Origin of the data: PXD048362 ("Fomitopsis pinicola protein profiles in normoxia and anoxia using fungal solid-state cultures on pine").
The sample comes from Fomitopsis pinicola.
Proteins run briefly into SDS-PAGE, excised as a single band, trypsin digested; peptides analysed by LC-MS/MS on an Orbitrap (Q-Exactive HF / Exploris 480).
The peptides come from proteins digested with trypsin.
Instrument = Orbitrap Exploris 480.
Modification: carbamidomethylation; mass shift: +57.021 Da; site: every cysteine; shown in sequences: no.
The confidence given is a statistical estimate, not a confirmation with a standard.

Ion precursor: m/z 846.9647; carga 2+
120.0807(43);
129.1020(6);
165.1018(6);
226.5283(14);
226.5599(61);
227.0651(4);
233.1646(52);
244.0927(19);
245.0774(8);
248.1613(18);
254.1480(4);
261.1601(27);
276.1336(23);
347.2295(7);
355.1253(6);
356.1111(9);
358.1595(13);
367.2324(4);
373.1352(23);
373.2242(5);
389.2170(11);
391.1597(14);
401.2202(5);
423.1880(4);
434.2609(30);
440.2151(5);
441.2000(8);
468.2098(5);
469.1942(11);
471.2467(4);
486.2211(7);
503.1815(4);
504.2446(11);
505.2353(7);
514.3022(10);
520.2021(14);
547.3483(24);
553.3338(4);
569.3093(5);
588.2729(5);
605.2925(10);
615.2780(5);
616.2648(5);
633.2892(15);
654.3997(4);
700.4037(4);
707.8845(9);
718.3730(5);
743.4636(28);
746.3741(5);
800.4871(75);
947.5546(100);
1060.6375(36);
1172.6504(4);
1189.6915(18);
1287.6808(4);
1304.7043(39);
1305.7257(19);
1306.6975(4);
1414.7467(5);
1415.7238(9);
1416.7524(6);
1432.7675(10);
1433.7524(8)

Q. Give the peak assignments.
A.
mz,ion
248.1613,y2
347.2295,y3
434.2609,y4
547.3483,y5
743.4636,y7
800.4871,y8
947.5546,y9
1060.6375,y10
1189.6915,y11
1304.7043,y12
1432.7675,y13
261.1601,b2
389.2170,b3
504.2446,b4
633.2892,b5
746.3741,b6
129.1020,y1-H2O
1172.6504,y11-NH3
1287.6808,y12-NH3
1414.7467,y13-H2O
1415.7238,y13-NH3
707.8845,y13-H2O^2+
615.2780,b5-H2O
616.2648,b5-NH3
233.1646,a2
605.2925,a5
718.3730,a6
227.0651,DE-H2O internal
244.0927,QD internal
245.0774,DE internal
254.1480,GPV internal
276.1336,FQ internal
355.1253,QDE-H2O internal
358.1595,DEI internal
367.2324,GPVL internal
373.1352,QDE internal
391.1597,FQD internal
401.2202,FGPV internal
486.2211,QDEI internal
520.2021,FQDE internal
120.0807,imm(F)

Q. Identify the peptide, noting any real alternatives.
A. IFQDEIFGPVLSVTK
Certainty: firm, 99%
Lower-ranked matches: -

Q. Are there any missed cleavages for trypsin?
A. The peptide contains none.

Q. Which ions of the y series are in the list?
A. y2, y3, y4, y5, y7, y8, y9, y10, y11, y12 and y13.